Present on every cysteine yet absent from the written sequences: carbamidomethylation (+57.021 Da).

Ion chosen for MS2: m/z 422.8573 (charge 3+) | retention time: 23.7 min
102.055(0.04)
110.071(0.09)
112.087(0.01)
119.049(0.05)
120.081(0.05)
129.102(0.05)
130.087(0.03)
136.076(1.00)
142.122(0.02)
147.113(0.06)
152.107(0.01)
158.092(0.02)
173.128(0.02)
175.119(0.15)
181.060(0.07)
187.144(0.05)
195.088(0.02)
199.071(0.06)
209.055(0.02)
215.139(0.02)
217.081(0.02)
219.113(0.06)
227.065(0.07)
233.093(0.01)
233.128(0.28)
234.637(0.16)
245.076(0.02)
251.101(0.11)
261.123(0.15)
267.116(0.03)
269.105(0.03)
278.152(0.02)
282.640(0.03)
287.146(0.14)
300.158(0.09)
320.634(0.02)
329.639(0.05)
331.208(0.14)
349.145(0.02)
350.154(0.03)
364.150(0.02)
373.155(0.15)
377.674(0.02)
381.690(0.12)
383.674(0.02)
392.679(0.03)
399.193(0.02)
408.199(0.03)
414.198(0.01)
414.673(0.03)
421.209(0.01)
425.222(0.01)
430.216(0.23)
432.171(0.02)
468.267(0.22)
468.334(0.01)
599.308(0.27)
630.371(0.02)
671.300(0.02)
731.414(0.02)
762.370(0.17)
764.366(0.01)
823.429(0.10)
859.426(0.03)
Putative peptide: EDYPYMHGVR
Reliability: 99%
Modifications: none | Chemical formula: C56H79N15O17S | Calculated mass: 1265.5499 Da | Share of listed intensity explained: 71% | Cleavages seen: 7 of 9 | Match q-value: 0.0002 | Protein: Alpha-2-macroglobulin (LOC106580937, A0ABM3DLD8) | Protein's organism: Salmo salar | Neutral mass: 1265.550 Da | Order taken from the database: E1-D2, G8-V9
Peak assignments: y1+ (175.119), y3+ (331.208), y4+ (468.267), y4++ (234.637), y5+ (599.308), y5++ (300.158), y6+ (762.370), y6++ (381.690), y7+ (859.426), y7++ (430.216), y7+++ (287.146), b2+ (245.076), y1-NH3+ (158.092), b2-H2O+ (227.065), a1+ (102.055), a2+ (217.081), internal HG (195.088), internal YP-CO (233.128), internal YP (261.123), internal MH (269.105), internal YMH (432.171), immonium H (110.071), immonium R-NH3 (112.087), immonium Y (136.076)

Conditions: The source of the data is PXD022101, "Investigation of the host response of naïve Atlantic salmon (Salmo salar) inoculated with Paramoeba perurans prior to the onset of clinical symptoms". Origin (species): Salmo salar. Serum diluted in Tris/SDS buffer, reduced with DTT, FASP clean-up, iodoacetamide alkylation, trypsin digestion, C18 StageTip desalting; 60 min C18 nanoLC gradient, Q Exactive data-dependent top-12 HCD, label-free. Peptides were generated by digestion with trypsin. Recorded with HCD fragmentation (instrument: Q Exactive).